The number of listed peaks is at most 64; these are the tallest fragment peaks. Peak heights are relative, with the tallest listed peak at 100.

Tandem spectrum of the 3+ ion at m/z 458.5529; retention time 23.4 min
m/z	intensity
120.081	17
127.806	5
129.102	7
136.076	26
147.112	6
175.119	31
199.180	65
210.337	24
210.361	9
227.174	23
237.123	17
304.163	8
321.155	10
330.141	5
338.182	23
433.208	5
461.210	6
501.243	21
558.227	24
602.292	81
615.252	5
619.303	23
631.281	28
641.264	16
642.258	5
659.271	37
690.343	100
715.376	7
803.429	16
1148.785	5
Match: DRDGNTLTYYR (0.99)
PTMs: none
Theoretical neutral mass: 1372.6371 Da
Protein: Complement component C9 (C9, P02748)
Residues: 184-194
Species: Homo sapiens
Measured neutral mass: 1372.637 Da
Order taken from the database: D1-N5
Assignments:
175.119 → y_1
338.182 → y_2
501.243 → y_3
602.292 → y_4
715.376 → y_5
558.227 → b_5
659.271 → b_6
330.141 → b_6++
321.155 → y_2-NH3
641.264 → b_6-H2O
642.258 → b_6-NH3
631.281 → a_6
136.076 → immonium Y

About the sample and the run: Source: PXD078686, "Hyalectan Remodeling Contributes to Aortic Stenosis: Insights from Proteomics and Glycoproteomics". The biological material was derived from Homo sapiens. Human aortic valve leaflets from heart transplant donors (controls) and from patients with calcific aortic valve disease, the latter split into noncalcified and calcified regions, were profiled by extracellular matrix proteomics to study hyalectan remodelling. This dataset holds the guanidine hydrochloride (core matrisome) extracts. Conditions of this sample: material: aortic valve leaflet; extract: 4 M guanidine hydrochloride extract (core matrisome), deglycosylated. Enzymatic digestion was performed using trypsin. The measurements used Q Exactive HF as the mass spectrometer and HCD for fragmentation.